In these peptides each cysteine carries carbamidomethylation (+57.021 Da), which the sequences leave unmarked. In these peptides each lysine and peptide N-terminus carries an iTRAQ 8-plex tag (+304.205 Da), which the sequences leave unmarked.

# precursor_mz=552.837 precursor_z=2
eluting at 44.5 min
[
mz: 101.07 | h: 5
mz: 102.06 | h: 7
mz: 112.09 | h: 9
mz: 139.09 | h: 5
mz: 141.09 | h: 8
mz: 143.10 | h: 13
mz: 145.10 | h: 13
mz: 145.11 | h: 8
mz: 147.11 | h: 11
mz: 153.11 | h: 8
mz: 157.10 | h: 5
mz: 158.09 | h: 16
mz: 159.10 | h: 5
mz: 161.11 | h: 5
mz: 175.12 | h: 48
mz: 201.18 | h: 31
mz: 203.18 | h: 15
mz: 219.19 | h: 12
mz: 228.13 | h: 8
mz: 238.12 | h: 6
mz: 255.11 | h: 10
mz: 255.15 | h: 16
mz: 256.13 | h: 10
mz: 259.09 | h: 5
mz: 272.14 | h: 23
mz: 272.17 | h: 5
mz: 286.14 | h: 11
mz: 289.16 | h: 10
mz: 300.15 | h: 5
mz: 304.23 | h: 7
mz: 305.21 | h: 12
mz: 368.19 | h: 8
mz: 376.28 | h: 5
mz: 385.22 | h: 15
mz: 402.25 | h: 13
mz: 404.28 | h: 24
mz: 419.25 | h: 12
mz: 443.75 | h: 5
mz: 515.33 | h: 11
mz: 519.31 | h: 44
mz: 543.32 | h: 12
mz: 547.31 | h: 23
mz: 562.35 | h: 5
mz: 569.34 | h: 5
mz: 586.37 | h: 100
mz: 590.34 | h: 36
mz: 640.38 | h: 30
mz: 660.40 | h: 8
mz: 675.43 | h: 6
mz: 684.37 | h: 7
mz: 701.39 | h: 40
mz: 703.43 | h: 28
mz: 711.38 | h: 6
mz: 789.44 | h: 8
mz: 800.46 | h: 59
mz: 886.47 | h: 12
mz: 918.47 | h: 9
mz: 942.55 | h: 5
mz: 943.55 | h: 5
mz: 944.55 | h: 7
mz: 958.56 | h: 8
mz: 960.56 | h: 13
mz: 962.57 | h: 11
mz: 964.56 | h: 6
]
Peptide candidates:
* VDAILNR, probability 0.99
Modifications: only the fixed ones
Elemental formula: C41[13C]7H85N14[15N]O14
Calculated mass: 1103.6606 Da
Intensity explained: 49%
Protein's organism: Homo sapiens
Order taken from the database: none
Fragment annotation:
* 112.09 = immonium R-NH3
* 158.09 = y1-NH3
* 175.12 = y1
* 228.13 = LN internal
* 272.14 = y2-NH3
* 289.16 = y2
* 300.15 = DAI internal
* 376.28 = a1
* 385.22 = y3-NH3
* 402.25 = y3
* 404.28 = b1
* 515.33 = y4
* 519.31 = b2
* 562.35 = a3
* 569.34 = y5-NH3
* 586.37 = y5
* 590.34 = b3
* 675.43 = a4
* 684.37 = y6-NH3
* 701.39 = y6
* 703.43 = b4
Another precursor seems to contribute: NQLEEVPSALPR/3 at m/z 552.98, with y5 543.32, b2 547.31, y6 640.38, b3 660.40, b4 789.44, b5 918.47

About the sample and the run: Biological source: Homo sapiens. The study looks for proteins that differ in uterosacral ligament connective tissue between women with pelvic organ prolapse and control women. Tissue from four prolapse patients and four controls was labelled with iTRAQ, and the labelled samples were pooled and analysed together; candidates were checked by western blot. Recorded for this sample: material: uterosacral ligament connective tissue. Protease for the digest: trypsin. For these measurements the instrument was Q Exactive.